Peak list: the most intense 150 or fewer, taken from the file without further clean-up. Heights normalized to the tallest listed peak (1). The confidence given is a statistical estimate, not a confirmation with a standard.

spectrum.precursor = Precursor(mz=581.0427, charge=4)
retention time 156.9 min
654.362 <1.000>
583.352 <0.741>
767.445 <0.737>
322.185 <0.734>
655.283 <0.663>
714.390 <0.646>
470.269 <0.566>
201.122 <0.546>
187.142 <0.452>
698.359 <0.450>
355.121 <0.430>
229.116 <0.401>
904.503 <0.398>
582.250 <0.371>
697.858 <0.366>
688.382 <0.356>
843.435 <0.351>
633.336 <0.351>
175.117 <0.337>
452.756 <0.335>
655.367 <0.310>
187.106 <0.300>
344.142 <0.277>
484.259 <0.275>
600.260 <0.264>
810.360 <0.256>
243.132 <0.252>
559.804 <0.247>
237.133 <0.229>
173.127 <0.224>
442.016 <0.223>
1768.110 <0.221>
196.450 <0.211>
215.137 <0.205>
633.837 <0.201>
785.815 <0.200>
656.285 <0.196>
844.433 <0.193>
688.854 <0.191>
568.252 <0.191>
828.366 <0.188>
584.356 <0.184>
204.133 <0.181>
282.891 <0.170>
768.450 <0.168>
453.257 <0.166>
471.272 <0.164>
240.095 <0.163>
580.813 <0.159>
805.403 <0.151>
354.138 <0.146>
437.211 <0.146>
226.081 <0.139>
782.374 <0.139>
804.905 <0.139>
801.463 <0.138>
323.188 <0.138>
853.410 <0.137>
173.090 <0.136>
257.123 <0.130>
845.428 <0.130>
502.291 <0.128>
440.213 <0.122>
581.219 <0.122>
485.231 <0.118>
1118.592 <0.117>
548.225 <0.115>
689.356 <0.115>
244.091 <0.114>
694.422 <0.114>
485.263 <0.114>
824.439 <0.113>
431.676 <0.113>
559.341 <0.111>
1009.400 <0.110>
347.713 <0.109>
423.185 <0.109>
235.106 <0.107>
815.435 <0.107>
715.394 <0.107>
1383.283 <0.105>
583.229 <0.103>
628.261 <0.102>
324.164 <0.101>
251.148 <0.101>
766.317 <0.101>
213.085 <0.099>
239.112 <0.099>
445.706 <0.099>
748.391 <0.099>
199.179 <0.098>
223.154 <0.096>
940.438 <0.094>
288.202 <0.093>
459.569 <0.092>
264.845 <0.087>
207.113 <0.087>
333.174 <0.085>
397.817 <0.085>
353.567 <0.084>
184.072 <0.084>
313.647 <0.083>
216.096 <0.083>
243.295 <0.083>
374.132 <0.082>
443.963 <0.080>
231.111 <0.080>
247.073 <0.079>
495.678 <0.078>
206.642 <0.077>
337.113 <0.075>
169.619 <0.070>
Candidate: QQDLDLDVEFDVHLGIAHTR, confident, 99%
Modifications: none
Theoretical neutral mass: 2320.1448 Da
Mass error: -1.3 ppm
Bonds covered: 15 of 19
Source protein: glutamine--fructose-6-phosphate transaminase (isomerizing) (GFPT1, A0A671UHW3)
Position in protein: 76-95
Neutral mass: 2320.142 Da
Stretches of unproven order: D3-L4, G15-I16, H18-T19
What each peak is: 175.117: y1 | 207.113: y3^2 | 484.259: y4 | 654.362: y6 | 767.445: y7 | 904.503: y8 | 452.756: y8^2 | 502.291: y9^2 | 1118.592: y10 | 559.804: y10^2 | 633.336: y11^2 | 697.858: y12^2 | 804.905: y14^2 | 257.123: b2 | 485.231: b4 | 600.260: b5 | 828.366: b7 | 688.854: y12-H2O^2 | 239.112: b2-H2O | 240.095: b2-NH3 | 354.138: b3-H2O | 355.121: b3-NH3 | 583.229: b5-NH3 | 810.360: b7-H2O | 322.185: internal IAH | 344.142: internal DLD | 323.188: internal IAH M+1 | 453.257: y8^2 M+1 | 485.263: y4 M+1 | 633.837: y11^2 M+1 | 655.367: y6 M+1 | 689.356: y12-H2O^2 M+1 | 698.359: y12^2 M+1 | 768.450: y7 M+1 | 805.403: y14^2 M+1

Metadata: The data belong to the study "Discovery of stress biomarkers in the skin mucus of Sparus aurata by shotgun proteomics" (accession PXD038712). Origin (species): Sparus aurata. Protease: trypsin. MS instrument: Q Exactive.